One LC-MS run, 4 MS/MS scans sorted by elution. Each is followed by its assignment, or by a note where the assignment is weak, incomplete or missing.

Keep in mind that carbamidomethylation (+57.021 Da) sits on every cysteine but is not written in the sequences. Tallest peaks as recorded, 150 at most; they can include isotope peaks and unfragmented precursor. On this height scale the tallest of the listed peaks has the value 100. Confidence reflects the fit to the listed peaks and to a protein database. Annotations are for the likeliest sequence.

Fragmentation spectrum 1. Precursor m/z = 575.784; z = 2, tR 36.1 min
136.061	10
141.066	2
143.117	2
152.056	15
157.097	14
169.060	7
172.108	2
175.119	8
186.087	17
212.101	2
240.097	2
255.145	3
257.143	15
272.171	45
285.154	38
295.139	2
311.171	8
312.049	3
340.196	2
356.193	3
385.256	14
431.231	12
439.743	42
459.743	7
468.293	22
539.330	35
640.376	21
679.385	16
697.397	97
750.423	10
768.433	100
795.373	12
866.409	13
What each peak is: 175.119 (y1+) | 272.171 (y2+) | 385.256 (y3+) | 795.373 (y7+) | 866.409 (y8+) | 157.097 (b2+) | 285.154 (b3+) | 356.193 (b4+) | 255.145 (y2-NH3+) | 468.293 (y4-H3PO4+) | 539.330 (y5-H3PO4+) | 640.376 (y6-H3PO4+) | 697.397 (y7-H3PO4+) | 768.433 (y8-H3PO4+) | 186.087 (int(GQ))
Peptide candidates:
* VGQAGTAT[+79.9663]LPR | confident
Mods: phosphorylation on T8
Chemical formula: C45H80N15O18P
Calculated mass: 1149.5543 Da
Peptide ends: one end was not made by the enzyme

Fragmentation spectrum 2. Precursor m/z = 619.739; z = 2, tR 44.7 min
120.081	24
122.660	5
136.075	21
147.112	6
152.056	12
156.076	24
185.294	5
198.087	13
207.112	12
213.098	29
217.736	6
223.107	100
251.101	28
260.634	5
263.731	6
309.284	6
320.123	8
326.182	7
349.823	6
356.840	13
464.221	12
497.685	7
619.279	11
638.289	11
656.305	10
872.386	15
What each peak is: 156.076 (y1+) | 213.098 (y2+) | 326.182 (y3+) | 251.101 (b2+) | 656.305 (y7-H3PO4+) | 320.123 (b3-H2O+) | 223.107 (a2+) | 120.081 (imm(F)) | 136.075 (imm(Y))
Peptide candidates:
* SYSFS[+79.9663]SSSIGH | doubtful
* SYSFSS[+79.9663]SSIGH | doubtful
* SYSFSSS[+79.9663]SIGH | doubtful
* SYSFSSSS[+79.9663]IGH | doubtful
The peaks do not settle the modification site.

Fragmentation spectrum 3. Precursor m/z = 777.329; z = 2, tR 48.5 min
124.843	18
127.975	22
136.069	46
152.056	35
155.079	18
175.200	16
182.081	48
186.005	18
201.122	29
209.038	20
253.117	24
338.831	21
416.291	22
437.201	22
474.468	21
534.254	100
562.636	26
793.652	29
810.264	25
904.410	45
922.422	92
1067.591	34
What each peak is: 182.081 (y1+) | 253.117 (y2+) | 437.201 (y4+) | 534.254 (y5+) | 201.122 (b2+) | 922.422 (b9-H3PO4+)
Peptide candidates:
* LSLEGDHS[+79.9663]TPPSAY | tentative
* LSLEGDHST[+79.9663]PPSAY | doubtful
The peaks do not settle the modification site.

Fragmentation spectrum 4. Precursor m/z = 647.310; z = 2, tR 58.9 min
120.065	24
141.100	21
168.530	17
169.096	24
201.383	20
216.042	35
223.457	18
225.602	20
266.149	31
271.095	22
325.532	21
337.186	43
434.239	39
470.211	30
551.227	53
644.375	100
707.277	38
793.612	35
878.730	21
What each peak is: 120.065 (y1+) | 169.096 (b2+) | 266.149 (b3+) | 337.186 (b4+) | 434.239 (b5+) | 644.375 (b7+) | 141.100 (a2+)
Peptide candidates:
* PAPAPPLYS[+79.9663]SLT | tentative
* PAPAPPLYSS[+79.9663]LT | doubtful
The peaks do not settle the modification site.

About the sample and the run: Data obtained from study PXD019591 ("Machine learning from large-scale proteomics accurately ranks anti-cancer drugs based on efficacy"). Derived from Homo sapiens. Sample details: material: cancer cell line. The proteins were cleaved with trypsin. The spectra were recorded on Q Exactive Plus.